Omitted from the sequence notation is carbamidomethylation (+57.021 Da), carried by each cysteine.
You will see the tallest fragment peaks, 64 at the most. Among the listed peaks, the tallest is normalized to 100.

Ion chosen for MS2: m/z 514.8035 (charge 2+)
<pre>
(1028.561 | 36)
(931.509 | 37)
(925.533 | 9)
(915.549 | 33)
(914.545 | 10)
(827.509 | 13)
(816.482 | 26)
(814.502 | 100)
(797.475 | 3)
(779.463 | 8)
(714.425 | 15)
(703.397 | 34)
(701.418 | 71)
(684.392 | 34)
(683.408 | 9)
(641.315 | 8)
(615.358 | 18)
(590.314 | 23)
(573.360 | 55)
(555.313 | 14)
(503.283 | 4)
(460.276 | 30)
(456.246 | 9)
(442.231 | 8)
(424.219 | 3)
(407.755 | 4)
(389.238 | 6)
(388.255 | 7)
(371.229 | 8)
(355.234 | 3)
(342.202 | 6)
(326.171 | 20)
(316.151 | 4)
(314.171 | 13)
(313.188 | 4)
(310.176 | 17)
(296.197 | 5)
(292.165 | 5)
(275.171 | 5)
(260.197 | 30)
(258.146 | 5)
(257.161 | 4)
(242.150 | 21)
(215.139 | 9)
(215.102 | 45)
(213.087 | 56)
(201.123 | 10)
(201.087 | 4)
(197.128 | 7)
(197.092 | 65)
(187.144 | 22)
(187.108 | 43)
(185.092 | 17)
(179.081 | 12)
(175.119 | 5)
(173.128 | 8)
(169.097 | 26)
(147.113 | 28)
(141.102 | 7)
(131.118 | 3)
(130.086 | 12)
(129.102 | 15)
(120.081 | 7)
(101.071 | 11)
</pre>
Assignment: (+42.01)-ATLQLAEIK
Confidence: probable, 85%
Modifications: acetylation on the N-terminus | Bonds covered: 8 of 8 | Neutral mass: 1027.592 Da | Order not shown by the fragments: none
Annotated peaks: 101.07: Q immonium, 129.10: y1-H2O, 130.09: y1-NH3, 147.11: y1, 187.11: a2, 187.14: internal-TL-CO, 197.09: b2-H2O, 197.13: internal-TL-H2O, 201.09: internal-AE, 215.10: b2, 215.14: internal-TL, 242.15: internal-LQ, 260.20: y2, 310.18: b3-H2O, 313.19: internal-QLA, 314.17: internal-LAE, 355.23: internal-LQL, 371.23: y3-H2O, 389.24: y3, 407.76: y7++, 442.23: internal-QLAE, 456.25: b4, 460.28: y4, 573.36: y5, 683.41: y6-H2O, 684.39: y6-NH3, 701.42: y6, 797.48: y7-NH3, 814.50: y7, 915.55: y8

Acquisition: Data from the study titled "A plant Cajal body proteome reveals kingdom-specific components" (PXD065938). Sample: Nicotiana benthamiana. Sample conditions: material: leaf nuclear fractions and isolated Cajal bodies; extract: fluorescence-activated sorted nuclei and particles, crosslink reversed; method: label-free, Orbitrap Exploris 480, top20 HCD; pooled peak list. Proteins were digested with trypsin. Fragment peaks have been charge-reduced to 1+ wherever their charge could be determined.